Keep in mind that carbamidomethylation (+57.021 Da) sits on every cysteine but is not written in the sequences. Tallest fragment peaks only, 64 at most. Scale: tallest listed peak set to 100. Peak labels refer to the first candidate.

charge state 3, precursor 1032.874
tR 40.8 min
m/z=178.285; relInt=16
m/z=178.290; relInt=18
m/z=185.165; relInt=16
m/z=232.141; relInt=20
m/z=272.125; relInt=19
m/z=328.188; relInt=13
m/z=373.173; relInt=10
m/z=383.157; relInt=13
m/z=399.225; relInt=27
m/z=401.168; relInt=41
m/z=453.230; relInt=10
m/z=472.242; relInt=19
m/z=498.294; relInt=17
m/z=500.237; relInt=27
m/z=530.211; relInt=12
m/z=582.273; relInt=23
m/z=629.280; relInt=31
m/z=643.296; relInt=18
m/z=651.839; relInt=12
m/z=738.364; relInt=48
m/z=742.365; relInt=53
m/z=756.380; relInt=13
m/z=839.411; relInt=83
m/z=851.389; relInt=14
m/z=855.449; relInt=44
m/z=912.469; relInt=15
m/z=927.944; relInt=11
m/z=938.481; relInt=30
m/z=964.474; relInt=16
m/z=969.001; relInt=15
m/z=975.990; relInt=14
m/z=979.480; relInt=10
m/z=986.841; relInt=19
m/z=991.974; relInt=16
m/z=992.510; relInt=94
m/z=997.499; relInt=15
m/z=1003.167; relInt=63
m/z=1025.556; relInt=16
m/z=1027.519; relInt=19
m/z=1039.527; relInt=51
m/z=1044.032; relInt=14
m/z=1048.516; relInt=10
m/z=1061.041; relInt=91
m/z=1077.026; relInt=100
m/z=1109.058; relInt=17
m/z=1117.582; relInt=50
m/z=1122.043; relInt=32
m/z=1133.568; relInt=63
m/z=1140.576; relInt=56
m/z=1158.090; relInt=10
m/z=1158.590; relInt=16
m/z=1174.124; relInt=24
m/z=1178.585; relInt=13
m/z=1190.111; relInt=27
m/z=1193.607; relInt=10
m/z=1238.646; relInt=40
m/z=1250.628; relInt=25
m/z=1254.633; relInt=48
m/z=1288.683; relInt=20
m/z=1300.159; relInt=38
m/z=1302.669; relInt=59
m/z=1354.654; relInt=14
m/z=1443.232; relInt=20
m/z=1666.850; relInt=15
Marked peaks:
- y(2), 232.141
- y(9), 851.389
- y(10), 964.474
- y(13), 1302.669
- y(13)^2, 651.839
- y(19)^2, 1044.032
- y(21)^2, 1158.090
- y(22)^2, 1193.607
- y(23)^2, 1250.628
- y(24)^2, 1300.159
- b(3), 328.188
- b(4), 399.225
- b(5), 498.294
- b(15), 1666.850
- a(2), 185.165
- y(21)^2 isotope, 1158.590
Rank 1: LVDAVVNAVEHYNEIKPQLLTTGGTSDGR 90%
Theoretical neutral mass: 3095.5887 Da
Explained intensity: 18%
Backbone bonds with an ion: 12 of 28
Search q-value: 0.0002
From protein: Succinyl-diaminopimelate desuccinylase (dapE, Q8XBE0)
Species: Escherichia coli
Order not fixed by the main ion series: L1-D3, V9-E10, H11-I15, P17-L19, T21-D27, G28-R29

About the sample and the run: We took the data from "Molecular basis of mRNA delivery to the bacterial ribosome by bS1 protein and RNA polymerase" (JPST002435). This sample is of Escherichia coli origin. Recorded for this sample: fraction: peptide SEC fraction 6. The peptides result from digestion with trypsin. Fragmentation was carried out by HCD, with Orbitrap Fusion Lumos as the instrument.